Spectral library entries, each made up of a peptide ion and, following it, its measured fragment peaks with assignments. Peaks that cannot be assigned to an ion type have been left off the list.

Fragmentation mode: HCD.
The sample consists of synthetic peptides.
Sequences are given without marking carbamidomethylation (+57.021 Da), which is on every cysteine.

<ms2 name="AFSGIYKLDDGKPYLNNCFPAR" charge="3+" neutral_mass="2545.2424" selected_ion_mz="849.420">
<mass>191.117 219.111 448.256 476.251 626.299 639.317 718.857 747.705 764.361 776.361 825.744 833.888 834.390 843.419 878.394 890.430 954.471 991.480 995.520 1036.012 1110.529 1121.067 1164.576 1251.585 1295.658</mass>
<abundance>27 13 18 21 100 20 74 24 18 26 18 15 19 62 32 40 38 21 18 78 39 14 26 74 43</abundance>
<assignment>"a2" "b2" "a5" "b5" "y10++" "b6" "y12++" "y19+++" "y6" "y13++" "y21+++" "y14++" "y14++ M+1" "parent-H2O+++" "y7" "y15++" "y16++" "y8" "b9" "y17++" "b10" "y19++" "y20++" "y10" "b12"</assignment>
</ms2>
ID confidence: 99%